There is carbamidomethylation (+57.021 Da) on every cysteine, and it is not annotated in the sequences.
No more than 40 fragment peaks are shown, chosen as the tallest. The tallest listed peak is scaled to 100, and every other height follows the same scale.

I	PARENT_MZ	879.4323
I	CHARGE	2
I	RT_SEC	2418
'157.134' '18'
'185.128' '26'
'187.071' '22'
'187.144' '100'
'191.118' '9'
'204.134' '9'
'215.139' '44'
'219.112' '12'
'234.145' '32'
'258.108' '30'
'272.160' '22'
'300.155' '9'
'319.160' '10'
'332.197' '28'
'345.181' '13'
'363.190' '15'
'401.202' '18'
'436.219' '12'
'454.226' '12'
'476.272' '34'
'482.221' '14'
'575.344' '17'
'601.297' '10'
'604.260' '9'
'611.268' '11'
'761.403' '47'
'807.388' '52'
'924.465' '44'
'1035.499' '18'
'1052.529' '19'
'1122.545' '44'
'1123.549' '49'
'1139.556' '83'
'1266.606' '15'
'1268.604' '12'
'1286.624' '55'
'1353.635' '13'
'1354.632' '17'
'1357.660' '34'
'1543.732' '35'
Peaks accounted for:
234.145 → y2
363.190 → y3
476.272 → y4
575.344 → y5
761.403 → y7
924.465 → y8
1052.529 → y9
1139.556 → y10
1286.624 → y11
1357.660 → y12
1543.732 → y14
215.139 → b2
272.160 → b3
401.202 → b4
1035.499 → y9-NH3
1268.604 → y11-H2O
454.226 → b5-H2O
601.297 → b6-H2O
187.144 → a2
187.071 → int. GE
191.118 → int. AF-CO
219.112 → int. AF
258.108 → int. GEA
300.155 → int. LGE
Interpretation: TLGEAFSQYGEVLESK
Match probability: 0.99
Theoretical neutral mass: 1756.8519 Da | Backbone bonds with an ion: 12 of 15 | Protein: Glycine-rich RNA-binding protein-like (LOC104249507, Q40425) | Residues: 21-36

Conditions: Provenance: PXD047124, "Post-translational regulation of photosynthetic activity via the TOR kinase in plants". Species of origin: Nicotiana benthamiana. The sample: material: leaf; treatment: biotin labelling; time: 2 h; extract: streptavidin enrichment of biotinylated proteins. Enzymatic digestion was performed using trypsin. These are HCD spectra acquired on Q Exactive.